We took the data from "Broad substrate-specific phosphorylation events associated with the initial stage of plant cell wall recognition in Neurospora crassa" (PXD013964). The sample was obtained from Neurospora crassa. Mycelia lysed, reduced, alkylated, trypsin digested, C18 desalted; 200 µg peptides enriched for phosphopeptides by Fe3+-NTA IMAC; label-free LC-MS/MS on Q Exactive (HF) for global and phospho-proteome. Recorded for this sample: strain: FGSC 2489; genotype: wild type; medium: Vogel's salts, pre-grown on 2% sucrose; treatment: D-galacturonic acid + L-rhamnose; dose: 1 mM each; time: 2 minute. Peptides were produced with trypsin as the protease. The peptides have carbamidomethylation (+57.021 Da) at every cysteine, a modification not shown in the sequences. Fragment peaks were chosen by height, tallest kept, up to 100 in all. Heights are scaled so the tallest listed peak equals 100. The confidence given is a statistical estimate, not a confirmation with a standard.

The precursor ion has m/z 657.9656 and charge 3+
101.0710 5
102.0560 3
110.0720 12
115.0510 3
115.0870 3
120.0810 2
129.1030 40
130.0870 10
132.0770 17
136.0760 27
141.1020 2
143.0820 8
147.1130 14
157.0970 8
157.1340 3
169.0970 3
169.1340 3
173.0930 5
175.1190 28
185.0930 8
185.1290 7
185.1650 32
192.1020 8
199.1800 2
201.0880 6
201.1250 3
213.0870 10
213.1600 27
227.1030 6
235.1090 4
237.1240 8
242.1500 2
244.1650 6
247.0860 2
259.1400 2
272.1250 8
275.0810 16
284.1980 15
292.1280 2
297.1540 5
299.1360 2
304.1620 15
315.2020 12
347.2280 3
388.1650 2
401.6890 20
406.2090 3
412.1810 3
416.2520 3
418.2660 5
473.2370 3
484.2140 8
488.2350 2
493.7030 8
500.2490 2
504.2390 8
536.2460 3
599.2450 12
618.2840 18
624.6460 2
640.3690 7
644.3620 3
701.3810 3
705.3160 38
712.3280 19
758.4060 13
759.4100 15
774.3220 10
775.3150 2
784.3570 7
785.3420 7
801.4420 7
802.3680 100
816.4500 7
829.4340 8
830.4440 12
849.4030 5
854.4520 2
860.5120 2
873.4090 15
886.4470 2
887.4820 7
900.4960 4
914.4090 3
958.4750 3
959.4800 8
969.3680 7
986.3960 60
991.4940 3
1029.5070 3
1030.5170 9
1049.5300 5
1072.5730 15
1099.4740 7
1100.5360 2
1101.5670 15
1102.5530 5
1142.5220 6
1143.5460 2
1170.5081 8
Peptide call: NCLDRDPDIAPSNAEER
Match confidence: 99%
Modifications: only the fixed ones
Elemental formula: C78H126N26O32S
Calculated mass: 1970.8752 Da
Precursor mass error: -0.1 ppm
Matched intensity: 42%
Bond coverage: 11 of 16
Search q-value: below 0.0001
Protein: Phosphatidylethanolamine N-methyltransferase (chol-1, Q7SAJ6)
Location: 876-892
Fragment annotation: 102.0560 (immonium E), 175.1190 (y1), 247.0860 (a2), 275.0810 (b2), 299.1360 (internal-PSN), 304.1620 (y2), 388.1650 (b3), 401.6890 (y7(2+)), 484.2140 (internal-DRDP), 493.7030 (b8(2+)), 500.2490 (internal-LDRD), 504.2390 (y4), 618.2840 (y5), 705.3160 (y6), 774.3220 (b6), 784.3570 (y7-H2O), 785.3420 (y7-NH3), 802.3680 (y7), 849.4030 (y15(2+)), 873.4090 (y8), 969.3680 (b8-NH3), 986.3960 (b8), 1099.4740 (b9), 1142.5220 (a10), 1170.5081 (b10)